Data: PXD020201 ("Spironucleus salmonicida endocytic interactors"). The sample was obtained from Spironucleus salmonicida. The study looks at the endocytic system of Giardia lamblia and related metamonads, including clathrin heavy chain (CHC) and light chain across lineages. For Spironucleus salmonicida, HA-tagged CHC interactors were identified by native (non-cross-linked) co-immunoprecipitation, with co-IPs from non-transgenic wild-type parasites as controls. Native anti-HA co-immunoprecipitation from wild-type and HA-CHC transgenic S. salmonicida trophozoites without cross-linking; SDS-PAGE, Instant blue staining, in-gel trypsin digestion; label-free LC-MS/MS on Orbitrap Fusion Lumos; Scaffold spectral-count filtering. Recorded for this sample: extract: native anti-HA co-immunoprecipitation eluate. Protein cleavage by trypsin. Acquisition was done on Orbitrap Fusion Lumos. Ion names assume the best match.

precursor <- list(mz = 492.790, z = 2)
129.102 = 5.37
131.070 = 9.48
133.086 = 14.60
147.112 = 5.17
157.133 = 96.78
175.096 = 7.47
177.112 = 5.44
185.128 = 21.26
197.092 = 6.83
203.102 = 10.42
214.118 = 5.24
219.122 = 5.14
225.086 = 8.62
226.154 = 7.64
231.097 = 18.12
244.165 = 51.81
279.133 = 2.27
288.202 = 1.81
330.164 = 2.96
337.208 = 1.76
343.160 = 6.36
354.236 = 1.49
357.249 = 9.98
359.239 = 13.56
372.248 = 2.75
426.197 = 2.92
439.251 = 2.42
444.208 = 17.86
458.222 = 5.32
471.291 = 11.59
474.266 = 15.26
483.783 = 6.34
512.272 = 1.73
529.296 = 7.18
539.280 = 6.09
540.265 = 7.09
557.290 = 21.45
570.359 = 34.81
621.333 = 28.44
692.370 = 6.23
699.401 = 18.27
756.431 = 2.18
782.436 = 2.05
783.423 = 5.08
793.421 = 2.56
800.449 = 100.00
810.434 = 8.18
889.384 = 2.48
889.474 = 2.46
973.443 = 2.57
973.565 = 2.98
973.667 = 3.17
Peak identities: 800.449: y7, 157.133: a2, 244.165: y2, 570.359: y5, 185.128: b2, 699.401: y6, 231.097: internal TE, 444.208: internal TEVN, 471.291: y4, 203.102: internal TE-28, 357.249: y3, 226.154: y2-18, 343.160: internal EVN, 483.783: parent-18(2+), 129.102: y1-18, 214.118: internal VN, 147.112: y1, 783.423: y7-17, 330.164: internal TEV, 782.436: y7-18
Rank 1: AITEVNLPK
How sure: 0.99
Elemental formula: C44H77N11O14 | Calculated monoisotopic mass: 983.5651 Da | Share of listed intensity explained: 67% | Bonds covered: 7 of 8 | Source protein: Dynein heavy chain (SS50377_17131, V6LF91) | Location: 2037-2045 | Measured neutral mass: 983.565 Da